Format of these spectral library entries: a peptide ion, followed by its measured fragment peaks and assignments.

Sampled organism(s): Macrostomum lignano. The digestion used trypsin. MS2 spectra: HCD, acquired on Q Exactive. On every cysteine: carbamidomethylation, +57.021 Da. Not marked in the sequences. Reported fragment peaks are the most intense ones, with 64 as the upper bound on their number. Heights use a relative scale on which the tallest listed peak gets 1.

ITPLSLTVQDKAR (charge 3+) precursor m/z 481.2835
101.072 0.05 (immonium Q)
102.056 0.04
110.072 1.00
120.081 0.29
125.108 0.04
129.103 0.22
130.086 0.05
136.076 0.28
142.123 0.22
143.118 0.08
147.112 0.05
152.107 0.06
156.077 0.04
157.134 0.05
159.092 0.05
159.113 0.09
169.134 0.07
171.113 0.06
173.129 0.26
175.119 0.16 (y1)
180.102 0.07
183.113 0.04
183.141 0.04
183.150 0.50
187.144 0.34 (a2)
197.129 0.04 (b2-18)
199.108 0.04
199.180 0.07
201.124 0.12
205.097 0.03
207.114 0.14
209.140 0.04
211.145 0.14
215.140 0.18 (b2)
223.155 0.05
229.118 0.07
235.107 0.08
237.134 0.07
246.156 0.04 (y2)
251.151 0.11
255.145 0.55
270.043 0.03
280.165 0.05
284.161 0.04
295.165 0.08
298.177 0.11
336.203 0.09
364.198 0.26
368.229 0.08
374.253 0.14 (y3)
382.207 0.05
409.230 0.04 (y7^2)
410.239 0.06
463.121 0.06
489.277 0.09 (y4)
494.297 0.06 (b5-18)
509.288 0.08 (y9^2)
517.517 0.04
617.336 0.08 (y5)
716.404 0.06 (y6)
752.059 0.04
752.130 0.05
817.450 0.09 (y7)
1017.565 0.07 (y9)
Confidence: 99%